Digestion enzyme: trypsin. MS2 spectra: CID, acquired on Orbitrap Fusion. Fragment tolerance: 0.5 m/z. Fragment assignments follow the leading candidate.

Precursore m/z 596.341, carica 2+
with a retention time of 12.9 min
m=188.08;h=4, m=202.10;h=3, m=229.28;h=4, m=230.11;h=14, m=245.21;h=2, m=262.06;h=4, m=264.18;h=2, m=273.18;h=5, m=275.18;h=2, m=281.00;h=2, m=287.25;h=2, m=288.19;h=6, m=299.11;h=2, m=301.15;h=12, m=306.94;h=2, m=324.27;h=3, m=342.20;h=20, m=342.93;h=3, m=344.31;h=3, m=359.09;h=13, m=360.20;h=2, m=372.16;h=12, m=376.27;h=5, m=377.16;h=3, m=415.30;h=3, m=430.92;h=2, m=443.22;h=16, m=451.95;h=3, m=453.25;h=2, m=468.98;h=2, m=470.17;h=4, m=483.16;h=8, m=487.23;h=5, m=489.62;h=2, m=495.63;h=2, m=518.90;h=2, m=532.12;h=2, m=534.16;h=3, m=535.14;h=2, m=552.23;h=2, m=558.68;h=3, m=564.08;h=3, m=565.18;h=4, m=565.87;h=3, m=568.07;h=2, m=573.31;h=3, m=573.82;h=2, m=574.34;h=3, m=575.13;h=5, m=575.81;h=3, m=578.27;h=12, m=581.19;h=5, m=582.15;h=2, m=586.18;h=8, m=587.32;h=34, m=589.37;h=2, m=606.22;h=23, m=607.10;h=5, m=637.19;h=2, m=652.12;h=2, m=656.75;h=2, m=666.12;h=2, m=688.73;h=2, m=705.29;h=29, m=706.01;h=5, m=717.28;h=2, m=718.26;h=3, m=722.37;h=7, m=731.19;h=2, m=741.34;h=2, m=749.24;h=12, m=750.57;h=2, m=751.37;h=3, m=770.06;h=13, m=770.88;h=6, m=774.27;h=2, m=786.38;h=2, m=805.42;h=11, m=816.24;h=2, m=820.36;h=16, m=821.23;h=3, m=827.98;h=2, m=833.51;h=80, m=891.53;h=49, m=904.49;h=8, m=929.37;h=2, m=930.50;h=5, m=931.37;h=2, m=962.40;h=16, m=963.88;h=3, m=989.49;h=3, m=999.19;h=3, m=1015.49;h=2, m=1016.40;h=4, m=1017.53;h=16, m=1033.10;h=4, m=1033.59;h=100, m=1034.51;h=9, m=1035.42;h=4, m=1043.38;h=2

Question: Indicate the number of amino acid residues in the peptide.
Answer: It has 9 residues.

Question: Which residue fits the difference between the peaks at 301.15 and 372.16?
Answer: Here the gap is 71.01, a match for alanine (A) with its residue mass of 71.04.

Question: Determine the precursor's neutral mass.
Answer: 1190.667 Da, from (m/z − 1.00728) × 2.

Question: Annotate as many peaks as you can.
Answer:
m/z 833.51: b6
m/z 891.53: y8
m/z 587.32: precursor-H2O++
m/z 705.29: b5
m/z 606.22: b4
m/z 342.20: y3-NH3
m/z 1017.53: b8
m/z 443.22: b3
m/z 820.36: y7
m/z 359.09: y3
m/z 749.24: y6
m/z 578.27: a4
m/z 301.15: b1
m/z 372.16: b2
m/z 805.42: a6
m/z 586.18: y5
m/z 487.23: y4
m/z 273.18: a1
m/z 607.10: b4 iso1
m/z 930.50: b7
m/z 262.06: y2
m/z 470.17: y4-NH3
m/z 415.30: a3
m/z 344.31: a2
m/z 821.23: y7 iso1
m/z 360.20: y3 iso1
m/z 931.37: b7 iso1

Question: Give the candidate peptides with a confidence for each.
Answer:
1. (tmt)-AAAYVQPSR (firm)

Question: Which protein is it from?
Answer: Glycine--tRNA ligase alpha subunit (glyQ, P67026), residues 55 to 63.

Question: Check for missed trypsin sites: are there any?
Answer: Count: 0.

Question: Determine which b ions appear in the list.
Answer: b1, b2, b3, b4, b5, b6, b7 and b8.

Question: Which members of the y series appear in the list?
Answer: y2, y3, y4, y5, y6, y7 and y8.